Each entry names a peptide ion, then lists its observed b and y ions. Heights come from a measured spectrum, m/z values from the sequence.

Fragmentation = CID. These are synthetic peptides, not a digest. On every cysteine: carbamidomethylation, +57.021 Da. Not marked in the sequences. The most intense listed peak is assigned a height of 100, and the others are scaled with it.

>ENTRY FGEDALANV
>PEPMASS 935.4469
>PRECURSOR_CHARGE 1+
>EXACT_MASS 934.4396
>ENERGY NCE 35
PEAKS
303.166; 1% (y3)
334.140; 7% (b3)
416.250; 7% (y4)
449.167; 22% (b4)
487.287; 7% (y5)
520.204; 21% (b5)
602.314; 6% (y6)
633.288; 57% (b6)
704.325; 100% (b7)
731.357; 4% (y7)
788.378; 1% (y8)
818.368; 43% (b8)

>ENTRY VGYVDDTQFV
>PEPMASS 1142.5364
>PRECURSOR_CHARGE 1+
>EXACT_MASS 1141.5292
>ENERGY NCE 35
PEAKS
419.229; 1% (b4)
534.256; 9% (b5)
609.288; 2% (y5)
649.283; 14% (b6)
724.315; 2% (y6)
750.330; 17% (b7)
823.383; 13% (y7)
878.389; 65% (b8)
986.447; 7% (y8)
1025.457; 100% (b9)
1043.468; 2% (y9)

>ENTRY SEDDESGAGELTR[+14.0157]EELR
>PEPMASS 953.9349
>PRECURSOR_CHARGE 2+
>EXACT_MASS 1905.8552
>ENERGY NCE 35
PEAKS
288.203; 12% (y2)
417.246; 5% (y3)
530.293; 1% (y8^2)
546.288; 6% (y4)
558.804; 2% (y9^2)
576.178; 2% (b5)
594.323; 3% (y10^2)
622.833; 4% (y11^2)
666.349; 38% (y12^2)
681.294; 2% (b13^2)
716.405; 2% (y5)
720.232; 1% (b7)
730.871; 100% (y13^2)
788.384; 71% (y14^2)
791.269; 3% (b8)
817.453; 1% (y6)
845.898; 34% (y15^2)
848.290; 12% (b9)
910.419; 7% (y16^2)
930.537; 11% (y7)
977.333; 1% (b10)
1116.601; 1% (y9)
1331.691; 1% (y12)
1361.582; 2% (b13)
1490.624; 8% (b14)
1619.667; 31% (b15)
1732.751; 8% (b16)

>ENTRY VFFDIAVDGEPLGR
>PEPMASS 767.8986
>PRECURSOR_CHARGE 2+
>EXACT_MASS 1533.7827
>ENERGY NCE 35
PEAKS
232.140; 3% (y2)
247.144; 3% (b2)
345.224; 1% (y3)
394.213; 2% (b3)
442.277; 100% (y4)
509.239; 13% (b4)
571.320; 14% (y5)
622.324; 27% (b5)
628.341; 55% (y6)
644.830; 9% (y12^2)
693.361; 42% (b6)
718.364; 3% (y13^2)
743.368; 83% (y7)
792.429; 42% (b7)
842.437; 59% (y8)
907.456; 33% (b8)
913.474; 88% (y9)
964.477; 10% (b9)
1026.558; 13% (y10)
1093.520; 63% (b10)
1141.585; 10% (y11)
1190.573; 1% (b11)
1288.653; 11% (y12)
1303.657; 9% (b12)
1360.678; 3% (b13)

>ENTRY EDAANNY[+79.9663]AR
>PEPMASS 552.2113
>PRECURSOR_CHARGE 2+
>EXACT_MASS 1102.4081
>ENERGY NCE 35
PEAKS
175.119; 17% (y1)
245.077; 9% (b2)
246.156; 34% (y2)
302.118; 2% (y4^2)
316.114; 10% (b3)
359.139; 9% (y5^2)
387.151; 14% (b4)
394.658; 78% (y6^2)
430.177; 61% (y7^2)
487.690; 27% (y8^2)
489.186; 55% (y3)
501.194; 24% (b5)
603.229; 77% (y4)
615.237; 8% (b6)
717.272; 100% (y5)
788.309; 42% (y6)
858.267; 5% (b7)
859.346; 25% (y7)
929.304; 6% (b8)
974.373; 2% (y8)

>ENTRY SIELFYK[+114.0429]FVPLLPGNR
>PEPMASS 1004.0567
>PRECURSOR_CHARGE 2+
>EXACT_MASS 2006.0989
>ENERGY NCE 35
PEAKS
443.236; 41% (y4)
556.320; 7% (y5)
590.318; 2% (b5)
669.404; 2% (y6)
709.401; 1% (y11^2)
753.382; 3% (b6)
766.457; 100% (y7)
782.935; 1% (y12^2)
839.477; 2% (y13^2)
865.525; 15% (y8)
995.520; 2% (b7)
1012.594; 15% (y9)
1142.588; 6% (b8)
1241.656; 35% (b9)
1254.732; 8% (y10)
1417.795; 7% (y11)
1451.793; 5% (b11)
1564.863; 29% (y12)

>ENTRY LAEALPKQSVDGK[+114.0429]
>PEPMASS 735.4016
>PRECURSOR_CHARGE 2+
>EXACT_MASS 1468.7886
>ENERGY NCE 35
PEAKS
261.156; 4% (y1)
314.171; 4% (b3)
318.177; 9% (y2)
385.208; 13% (b4)
433.204; 7% (y3)
469.769; 10% (b9^2)
486.759; 6% (y8^2)
498.292; 13% (b5)
532.273; 2% (y4)
543.301; 2% (y9^2)
578.820; 5% (y10^2)
619.305; 4% (y5)
643.341; 8% (y11^2)
678.859; 23% (y12^2)
851.499; 3% (b8)
875.458; 3% (y7)
938.531; 2% (b9)
972.511; 100% (y8)
1037.599; 10% (b10)
1085.595; 9% (y9)
1152.626; 15% (b11)
1156.632; 4% (y10)
1209.647; 4% (b12)

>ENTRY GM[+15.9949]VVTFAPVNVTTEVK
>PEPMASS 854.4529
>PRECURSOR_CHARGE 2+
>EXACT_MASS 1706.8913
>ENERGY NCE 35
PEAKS
304.133; 7% (b3)
375.224; 3% (y3)
403.201; 7% (b4)
476.271; 4% (y4)
504.249; 7% (b5)
577.319; 5% (y5)
602.832; 2% (y11^2)
651.317; 13% (b6)
653.356; 3% (y12^2)
676.388; 3% (y6)
702.890; 2% (y13^2)
722.354; 28% (b7)
752.424; 10% (y14^2)
790.430; 10% (y7)
819.407; 2% (b8)
825.942; 3% (y15^2)
889.499; 2% (y8)
918.475; 3% (b9)
986.552; 100% (y9)
1032.518; 2% (b10)
1057.589; 49% (y10)
1131.587; 4% (b11)
1204.657; 24% (y11)
1232.634; 2% (b12)
1305.705; 32% (y12)
1404.773; 6% (y13)
1462.725; 1% (b14)
1561.793; 4% (b15)

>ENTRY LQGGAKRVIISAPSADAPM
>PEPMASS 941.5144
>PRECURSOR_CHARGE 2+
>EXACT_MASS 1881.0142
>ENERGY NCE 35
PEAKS
318.148; 2% (y3)
427.230; 1% (b5)
518.835; 1% (b10^2)
555.325; 2% (b6)
597.870; 3% (b12^2)
646.396; 2% (b13^2)
688.297; 30% (y7)
689.912; 7% (b14^2)
711.426; 4% (b7)
725.430; 5% (b15^2)
728.403; 2% (y14^2)
759.334; 7% (y8)
763.922; 2% (y15^2)
782.944; 100% (b16^2)
792.432; 6% (y16^2)
810.494; 11% (b8)
818.462; 69% (b17^2)
820.943; 3% (y17^2)
846.366; 9% (y9)
866.989; 11% (b18^2)
884.972; 3% (y18^2)
923.578; 29% (b9)
959.450; 3% (y10)
1036.663; 39% (b10)
1072.534; 2% (y11)
1123.695; 8% (b11)
1194.732; 57% (b12)
1291.784; 3% (b13)
1327.704; 4% (y13)
1378.817; 1% (b14)
1449.854; 2% (b15)
1455.799; 1% (y14)
1564.881; 7% (b16)
1635.918; 15% (b17)

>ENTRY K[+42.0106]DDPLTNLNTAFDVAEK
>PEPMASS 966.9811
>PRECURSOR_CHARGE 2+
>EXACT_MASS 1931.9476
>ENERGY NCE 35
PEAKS
276.155; 3% (y2)
286.140; 4% (b2)
347.193; 25% (y3)
401.167; 39% (b3)
440.724; 5% (y8^2)
446.261; 21% (y4)
470.243; 4% (b8^2)
498.219; 3% (b4)
527.264; 2% (b9^2)
554.288; 1% (y10^2)
561.288; 41% (y5)
577.788; 4% (b10^2)
611.304; 31% (b5)
613.307; 6% (b11^2)
661.833; 5% (y12^2)
686.841; 2% (b12^2)
708.356; 53% (y6)
712.351; 45% (b6)
718.375; 9% (y13^2)
744.354; 3% (b13^2)
766.901; 49% (y14^2)
779.393; 60% (y7)
824.415; 20% (y15^2)
826.394; 33% (b7)
829.407; 7% (b15^2)
880.441; 33% (y8)
881.928; 33% (y16^2)
893.928; 16% (b16^2)
939.478; 100% (b8)
994.484; 77% (y9)
1053.521; 16% (b9)
1107.568; 43% (y10)
1154.569; 12% (b10)
1221.611; 86% (y11)
1225.606; 21% (b11)
1322.659; 59% (y12)
1372.674; 19% (b12)
1435.743; 6% (y13)
1487.701; 16% (b13)
1532.796; 36% (y14)
1586.770; 21% (b14)
1647.822; 10% (y15)
1657.807; 13% (b15)
1786.849; 10% (b16)

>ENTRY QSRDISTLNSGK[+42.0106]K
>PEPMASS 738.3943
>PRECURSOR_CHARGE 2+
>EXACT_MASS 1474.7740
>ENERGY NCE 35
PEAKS
317.218; 6% (y2)
372.199; 2% (b3)
374.240; 10% (y3)
461.272; 15% (y4)
487.226; 14% (b4)
495.285; 1% (y9^2)
508.262; 1% (b9^2)
575.315; 14% (y5)
600.310; 8% (b5)
630.849; 4% (y11^2)
665.341; 20% (b12^2)
674.365; 9% (y12^2)
687.342; 6% (b6)
688.399; 15% (y6)
788.390; 6% (b7)
789.446; 9% (y7)
876.479; 11% (y8)
901.474; 11% (b8)
989.563; 100% (y9)
1015.517; 11% (b9)
1102.549; 9% (b10)
1104.589; 5% (y10)
1159.570; 12% (b11)
1329.676; 12% (b12)
1347.723; 4% (y12)

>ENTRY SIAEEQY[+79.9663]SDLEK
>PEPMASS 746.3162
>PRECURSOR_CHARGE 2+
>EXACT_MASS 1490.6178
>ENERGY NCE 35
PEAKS
272.160; 7% (b3)
276.155; 3% (y2)
389.239; 5% (y3)
401.203; 9% (b4)
481.697; 3% (y7^2)
504.266; 6% (y4)
530.246; 6% (b5)
546.218; 7% (y8^2)
591.298; 21% (y5)
610.740; 9% (y9^2)
646.258; 100% (y10^2)
658.304; 7% (b6)
834.328; 31% (y6)
901.334; 8% (b7)
962.387; 20% (y7)
988.366; 3% (b8)
1091.429; 10% (y8)
1103.393; 5% (b9)
1216.477; 7% (b10)
1220.472; 18% (y9)
1291.509; 20% (y10)
1345.520; 10% (b11)